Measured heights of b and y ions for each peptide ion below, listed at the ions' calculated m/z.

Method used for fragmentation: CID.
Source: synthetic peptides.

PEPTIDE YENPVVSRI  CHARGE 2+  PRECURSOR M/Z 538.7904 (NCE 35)
- 288.203,40 (y2)
- 293.113,529 (b2)
- 335.716,50 (y6²⁺)
- 375.235,380 (y3)
- 392.737,509 (y7²⁺)
- 407.156,440 (b3)
- 457.259,20 (y8²⁺)
- 473.243,719 (b8²⁺)
- 474.303,200 (y4)
- 504.209,20 (b4)
- 573.372,80 (y5)
- 603.277,80 (b5)
- 670.425,999 (y6)
- 702.346,190 (b6)
- 784.468,789 (y7)
- 789.378,20 (b7)
- 913.510,20 (y8)
- 945.479,40 (b8)

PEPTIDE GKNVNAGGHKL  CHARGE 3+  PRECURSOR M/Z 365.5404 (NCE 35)
- 132.102,54 (y1)
- 186.124,270 (b2)
- 199.132,54 (y3²⁺)
- 227.642,54 (y4²⁺)
- 256.153,324 (y5²⁺)
- 257.143,189 (b5²⁺)
- 260.197,108 (y2)
- 291.672,459 (y6²⁺)
- 292.661,108 (b6²⁺)
- 300.167,108 (b3)
- 321.172,162 (b7²⁺)
- 348.693,486 (y7²⁺)
- 349.683,972 (b8²⁺)
- 397.256,81 (y3)
- 398.227,324 (y8²⁺)
- 399.235,135 (b4)
- 418.212,324 (b9²⁺)
- 454.277,594 (y4)
- 455.249,999 (y9²⁺)
- 482.260,675 (b10²⁺)
- 511.299,459 (y5)
- 513.278,135 (b5)
- 519.296,27 (y10²⁺)
- 582.336,270 (y6)
- 584.315,54 (b6)
- 696.379,54 (y7)

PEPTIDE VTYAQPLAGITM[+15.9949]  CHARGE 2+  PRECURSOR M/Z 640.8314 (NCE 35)
- 267.101,210 (y2)
- 364.187,30 (b3)
- 380.185,20 (y3)
- 435.224,70 (b4)
- 437.206,390 (y4)
- 508.244,140 (y5)
- 563.282,599 (b5)
- 621.328,30 (y6)
- 660.335,20 (b6)
- 718.380,999 (y7)
- 773.419,120 (b7)
- 844.456,460 (b8)
- 846.439,120 (y8)
- 901.478,20 (b9)
- 917.476,90 (y9)
- 1014.562,160 (b10)
- 1080.539,10 (y10)
- 1115.609,90 (b11)

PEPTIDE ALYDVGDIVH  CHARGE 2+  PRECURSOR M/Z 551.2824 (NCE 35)
- 185.128,220 (b2)
- 255.145,30 (y2)
- 348.192,120 (b3)
- 368.229,70 (y3)
- 377.690,40 (y7²⁺)
- 459.222,939 (y8²⁺)
- 463.219,250 (b4)
- 483.256,250 (y4)
- 515.764,130 (y9²⁺)
- 540.278,999 (y5)
- 562.287,420 (b5)
- 619.309,110 (b6)
- 639.346,270 (y6)
- 734.336,60 (b7)
- 754.373,470 (y7)
- 847.420,30 (b8)
- 917.436,869 (y8)
- 946.488,40 (b9)

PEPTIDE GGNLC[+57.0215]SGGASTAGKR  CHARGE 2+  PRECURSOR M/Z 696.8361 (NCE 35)
- 229.093,110 (b3)
- 303.214,20 (y2)
- 342.177,160 (b4)
- 345.698,10 (y7²⁺)
- 360.235,110 (y3)
- 431.272,100 (y4)
- 446.236,20 (y10²⁺)
- 502.208,90 (b5)
- 526.251,210 (y11²⁺)
- 532.320,130 (y5)
- 582.793,270 (y12²⁺)
- 589.240,60 (b6)
- 619.352,320 (y6)
- 639.815,190 (y13²⁺)
- 646.261,30 (b7)
- 668.325,130 (y14²⁺)
- 690.389,100 (y7)
- 747.411,240 (y8)
- 774.320,40 (b9)
- 804.432,599 (y9)
- 861.352,20 (b10)
- 891.464,999 (y10)
- 962.400,20 (b11)
- 1033.437,50 (b12)
- 1051.495,839 (y11)
- 1090.458,20 (b13)
- 1164.579,30 (y12)
- 1218.553,90 (b14)

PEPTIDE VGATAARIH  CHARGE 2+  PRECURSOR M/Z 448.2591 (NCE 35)
- 156.077,619 (y1)
- 157.097,220 (b2)
- 228.134,150 (b3)
- 269.161,110 (y2)
- 284.172,60 (y5²⁺)
- 314.182,10 (b7²⁺)
- 329.182,120 (b4)
- 334.696,340 (y6²⁺)
- 370.214,749 (y7²⁺)
- 398.725,999 (y8²⁺)
- 400.219,200 (b5)
- 425.262,450 (y3)
- 471.256,20 (b6)
- 496.299,869 (y4)
- 567.336,839 (y5)
- 627.357,160 (b7)
- 668.384,519 (y6)
- 739.421,130 (y7)
- 740.441,859 (b8)
- 796.442,120 (y8)

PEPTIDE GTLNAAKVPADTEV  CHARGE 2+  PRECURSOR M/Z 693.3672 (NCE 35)
- 247.129,10 (y2)
- 348.177,30 (y3)
- 457.241,30 (b5)
- 462.269,20 (b10²⁺)
- 463.203,20 (y4)
- 465.251,20 (y9²⁺)
- 500.769,20 (y10²⁺)
- 519.783,50 (b11²⁺)
- 528.278,50 (b6)
- 534.241,20 (y5)
- 557.791,50 (y11²⁺)
- 570.306,60 (b12²⁺)
- 614.333,60 (y12²⁺)
- 631.293,959 (y6)
- 634.828,729 (b13²⁺)
- 656.373,140 (b7)
- 664.856,100 (y13²⁺)
- 730.362,110 (y7)
- 755.441,999 (b8)
- 852.494,20 (b9)
- 858.457,80 (y8)
- 923.531,50 (b10)
- 929.494,120 (y9)
- 1000.531,20 (y10)
- 1038.558,80 (b11)
- 1114.574,20 (y11)
- 1139.605,80 (b12)

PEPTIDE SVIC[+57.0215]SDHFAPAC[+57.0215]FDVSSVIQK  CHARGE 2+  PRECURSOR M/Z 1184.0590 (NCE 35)
- 388.255,71 (y3)
- 460.222,10 (b4)
- 557.753,10 (b10²⁺)
- 574.356,81 (y5)
- 593.271,50 (b11²⁺)
- 661.388,182 (y6)
- 662.281,141 (b6)
- 675.840,20 (y12²⁺)
- 746.821,20 (b13²⁺)
- 760.456,272 (y7)
- 799.340,182 (b7)
- 853.869,91 (b15²⁺)
- 875.483,91 (y8)
- 910.935,40 (y16²⁺)
- 946.409,616 (b8)
- 954.451,40 (y17²⁺)
- 990.435,91 (b18²⁺)
- 1017.446,999 (b9)
- 1022.552,81 (y9)
- 1111.006,40 (b20²⁺)
- 1114.499,30 (b10)
- 1140.543,50 (y20²⁺)
- 1253.620,71 (y11)
- 1345.566,81 (b12)
- 1350.672,757 (y12)
- 1421.709,363 (y13)
- 1492.635,40 (b13)
- 1568.778,151 (y14)
- 1607.662,151 (b14)
- 1705.837,20 (y15)
- 1706.730,272 (b15)
- 1907.896,20 (y17)
- 1979.863,30 (b18)